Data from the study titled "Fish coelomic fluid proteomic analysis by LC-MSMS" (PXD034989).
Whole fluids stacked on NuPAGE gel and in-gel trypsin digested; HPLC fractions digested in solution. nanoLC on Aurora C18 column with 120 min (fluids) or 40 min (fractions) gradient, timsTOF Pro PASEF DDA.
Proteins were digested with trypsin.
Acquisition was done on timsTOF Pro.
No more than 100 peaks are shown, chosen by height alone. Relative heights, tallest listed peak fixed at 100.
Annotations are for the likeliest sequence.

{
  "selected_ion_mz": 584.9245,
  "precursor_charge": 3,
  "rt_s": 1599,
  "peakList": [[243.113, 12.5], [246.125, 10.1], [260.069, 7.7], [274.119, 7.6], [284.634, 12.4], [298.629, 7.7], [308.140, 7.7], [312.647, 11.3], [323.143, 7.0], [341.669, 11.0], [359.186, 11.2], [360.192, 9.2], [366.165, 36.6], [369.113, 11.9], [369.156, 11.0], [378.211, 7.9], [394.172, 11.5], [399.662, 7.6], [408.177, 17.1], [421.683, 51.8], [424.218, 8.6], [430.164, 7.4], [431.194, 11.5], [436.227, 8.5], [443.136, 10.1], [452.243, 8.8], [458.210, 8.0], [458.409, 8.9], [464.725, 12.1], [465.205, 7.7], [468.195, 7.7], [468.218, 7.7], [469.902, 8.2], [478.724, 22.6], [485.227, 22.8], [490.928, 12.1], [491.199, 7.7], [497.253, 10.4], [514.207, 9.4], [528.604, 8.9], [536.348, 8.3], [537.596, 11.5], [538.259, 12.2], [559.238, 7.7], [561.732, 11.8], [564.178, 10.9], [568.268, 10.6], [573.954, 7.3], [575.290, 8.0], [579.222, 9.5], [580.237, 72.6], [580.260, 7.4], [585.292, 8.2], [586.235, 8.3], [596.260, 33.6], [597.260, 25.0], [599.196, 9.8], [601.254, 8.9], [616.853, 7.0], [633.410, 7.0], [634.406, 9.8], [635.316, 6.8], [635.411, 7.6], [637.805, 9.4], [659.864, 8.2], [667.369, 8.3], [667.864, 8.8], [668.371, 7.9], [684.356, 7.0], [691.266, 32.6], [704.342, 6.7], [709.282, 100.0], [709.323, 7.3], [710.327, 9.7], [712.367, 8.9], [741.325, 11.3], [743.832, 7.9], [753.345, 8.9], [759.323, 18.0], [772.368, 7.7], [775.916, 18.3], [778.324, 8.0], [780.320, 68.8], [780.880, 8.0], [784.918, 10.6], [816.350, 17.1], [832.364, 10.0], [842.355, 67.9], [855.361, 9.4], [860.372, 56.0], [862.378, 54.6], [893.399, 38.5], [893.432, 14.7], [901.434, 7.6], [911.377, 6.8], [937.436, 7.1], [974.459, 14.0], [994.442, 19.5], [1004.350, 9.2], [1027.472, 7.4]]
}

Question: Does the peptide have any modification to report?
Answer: Yes, list carbamidomethylation on C1 and carbamidomethylation on C14.

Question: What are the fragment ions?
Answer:
- 709.282: y6
- 580.237: y5
- 780.320: y7
- 842.355: b7-H2O
- 860.372: b7
- 421.683: b7-H2O++
- 893.399: y8
- 596.260: b5
- 691.266: y6-H2O
- 597.260: b5 isotope
- 478.724: b8-NH3++
- 994.442: y9
- 759.323: b6
- 741.325: b6-H2O
- 568.268: a5
- 246.125: a2
- 579.222: b5-NH3
- 436.227: internal LGHQ
- 298.629: b5++
- 465.205: y4
- 468.195: b4
- 274.119: b2
- 1027.472: b9-NH3
- 323.143: internal GHQ

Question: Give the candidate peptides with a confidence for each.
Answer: C[Carbamidomethyl]LGHQYTLAEDSAC[Carbamidomethyl]K (99%)

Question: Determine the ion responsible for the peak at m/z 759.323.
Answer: m/z 759.323 is labelled b6, which refers to the first 6 residues (CLGHQY), charge 1+.

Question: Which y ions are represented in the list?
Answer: y4, y5, y6, y7, y8 and y9.